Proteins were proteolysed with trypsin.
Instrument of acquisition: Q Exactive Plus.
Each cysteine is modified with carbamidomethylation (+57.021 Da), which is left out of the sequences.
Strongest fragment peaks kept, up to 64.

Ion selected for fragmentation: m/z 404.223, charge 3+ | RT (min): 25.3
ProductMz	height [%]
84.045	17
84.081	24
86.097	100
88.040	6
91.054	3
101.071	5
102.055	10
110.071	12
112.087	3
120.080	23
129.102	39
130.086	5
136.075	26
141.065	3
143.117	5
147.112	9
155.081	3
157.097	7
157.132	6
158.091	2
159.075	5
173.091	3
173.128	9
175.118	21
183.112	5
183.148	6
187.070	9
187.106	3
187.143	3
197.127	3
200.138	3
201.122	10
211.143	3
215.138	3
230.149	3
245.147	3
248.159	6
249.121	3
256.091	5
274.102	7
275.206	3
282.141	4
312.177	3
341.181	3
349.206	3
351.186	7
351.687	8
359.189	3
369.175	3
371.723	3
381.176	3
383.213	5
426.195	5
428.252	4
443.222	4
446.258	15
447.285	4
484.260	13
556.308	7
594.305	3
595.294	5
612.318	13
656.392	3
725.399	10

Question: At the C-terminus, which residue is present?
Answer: The residue is arginine (R).

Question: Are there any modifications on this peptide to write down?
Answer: Negative.

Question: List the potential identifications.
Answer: VGESLLQTAHR
Confidence in the match: confident
Alternative assignments: none in contention

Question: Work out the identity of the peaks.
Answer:
m/z 86.097: immonium L/I
m/z 129.102: a2
m/z 175.118: y1
m/z 84.045: immonium E-H2O
m/z 612.318: y5
m/z 484.260: y4
m/z 110.071: immonium H
m/z 725.399: y6
m/z 201.122: internal SL
m/z 102.055: immonium E
m/z 187.070: internal GE
m/z 173.128: internal SL-CO
m/z 274.102: internal GES
m/z 157.097: b2
m/z 183.112: internal SL-H2O
m/z 101.071: immonium Q
m/z 159.075: internal GE-CO
m/z 383.213: y3
m/z 595.294: y5-NH3
m/z 256.091: internal GES-H2O
m/z 173.091: internal TA
m/z 594.305: y5-H2O
m/z 112.087: immonium R-NH3
m/z 155.081: internal TA-H2O
m/z 312.177: y2
m/z 158.091: y1-NH3
Likely also present: KADQLPLPTTK [z=3] - y1 147.112, b2 200.138, y2 248.159, y3 349.206, b4 443.222, y4 446.258, b5 556.308, y6 656.392